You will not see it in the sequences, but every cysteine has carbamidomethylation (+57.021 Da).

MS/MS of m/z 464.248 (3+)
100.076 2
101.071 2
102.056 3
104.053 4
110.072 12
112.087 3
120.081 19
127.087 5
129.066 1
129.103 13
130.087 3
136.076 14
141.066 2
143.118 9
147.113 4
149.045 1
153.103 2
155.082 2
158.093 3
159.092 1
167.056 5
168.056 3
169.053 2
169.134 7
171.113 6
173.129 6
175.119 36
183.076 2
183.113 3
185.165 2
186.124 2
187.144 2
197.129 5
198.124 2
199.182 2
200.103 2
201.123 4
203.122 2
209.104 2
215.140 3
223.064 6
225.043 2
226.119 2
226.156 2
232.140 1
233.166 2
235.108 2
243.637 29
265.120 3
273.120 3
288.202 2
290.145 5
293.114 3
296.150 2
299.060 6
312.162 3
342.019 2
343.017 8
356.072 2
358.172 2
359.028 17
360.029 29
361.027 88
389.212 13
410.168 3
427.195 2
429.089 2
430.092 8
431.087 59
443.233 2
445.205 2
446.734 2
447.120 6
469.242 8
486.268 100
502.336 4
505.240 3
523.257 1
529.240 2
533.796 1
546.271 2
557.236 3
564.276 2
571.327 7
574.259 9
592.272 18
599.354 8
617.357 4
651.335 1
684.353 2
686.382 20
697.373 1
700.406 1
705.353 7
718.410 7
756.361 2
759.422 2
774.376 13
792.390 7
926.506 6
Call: KNDFSISLPVDR (confident, 99%)
Molecular formula: C61H99N17O20 | Bond coverage: 9 of 11 | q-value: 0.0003 | Protein: Chromosome partition protein MukF (mukF, A0A6S5JVX3) | Location: 17-28
What each peak is:
486.268 y4
175.119 y1
243.637 y4++
686.382 y6
120.081 imm(F)
592.272 b5
389.212 y3
774.376 b7-H2O
574.259 b5-H2O
469.242 y4-NH3
599.354 y5
792.390 b7
705.353 b6
290.145 y2
273.120 y2-NH3
505.240 b4
158.093 y1-NH3
112.087 imm(R-NH3)
358.172 b3
564.276 a5
226.119 b2-NH3

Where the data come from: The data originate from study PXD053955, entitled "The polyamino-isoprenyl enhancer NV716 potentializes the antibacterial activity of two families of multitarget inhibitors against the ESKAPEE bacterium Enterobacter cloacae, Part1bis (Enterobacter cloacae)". Sample source (organism): Enterobacter cloacae. Sample conditions: strain: ATCC 23355; material: cell lysate; extract: streptavidin enrichment of click-labelled proteins. The proteins underwent trypsin digestion. Note that the instrument was Q Exactive Plus. Note that fragments of known charge are reported as if singly charged.